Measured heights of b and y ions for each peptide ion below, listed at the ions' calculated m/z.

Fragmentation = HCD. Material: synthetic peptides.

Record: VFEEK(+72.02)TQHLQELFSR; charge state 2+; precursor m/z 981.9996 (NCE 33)
175.119 38 y1+
247.144 44 b2+
262.151 15 y2+
376.187 17 b3+
409.219 32 y3+
505.229 7 b4+
515.277 7 y8++
522.303 27 y4+
629.831 8 y10++
651.346 25 y5+
705.345 9 b5+
729.889 33 y11++
779.405 52 y6+
794.410 24 y12++
858.931 26 y13++
892.489 77 y7+
932.465 22 y14++
1029.548 99 y8+
1071.510 15 b8+
1157.606 62 y9+
1184.595 15 b9+
1258.654 100 y10+
1312.653 8 b10+
1441.696 9 b11+
1458.770 25 y11+
1554.780 7 b12+
1587.812 18 y12+
1716.855 11 y13+

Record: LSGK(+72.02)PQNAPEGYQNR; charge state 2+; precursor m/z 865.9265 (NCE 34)
175.119 6 y1+
201.123 6 b2+
258.145 6 b3+
289.162 3 y2+
417.220 4 y3+
432.204 1 y7++
458.261 8 b4+
483.256 1 b9++
580.284 2 y4+
637.300 25 y11++
637.305 25 y5+
683.372 1 b6+
737.358 1 y12++
766.348 2 y6+
797.415 1 b7+
863.401 56 y7+
868.452 2 b8+
934.438 18 y8+
1048.481 22 y9+
1176.539 6 y10+
1273.592 100 y11+
1442.691 1 b13+
1530.729 2 y13+

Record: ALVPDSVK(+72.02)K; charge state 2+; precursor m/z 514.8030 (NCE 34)
147.113 9 y1+
185.128 72 b2+
284.197 7 b3+
347.229 27 y2+
373.208 43 y6++
422.742 3 y7++
446.297 3 y3+
533.329 19 y4+
648.356 17 y5+
745.409 100 y6+
844.477 12 y7+

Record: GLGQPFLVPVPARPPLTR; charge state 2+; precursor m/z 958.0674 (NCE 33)
171.113 32 b2+
175.119 50 y1+
228.134 14 b3+
356.193 18 b4+
552.338 24 y10++
583.356 44 y5+
600.314 16 b6+
601.872 13 y11++
713.398 11 b7+
780.475 100 y14++
812.466 17 b8+
873.015 14 y16++
907.547 11 y8+
1103.668 90 y10+
1202.737 25 y11+
1332.779 26 b13+
1559.942 15 y14+
1741.016 9 b17+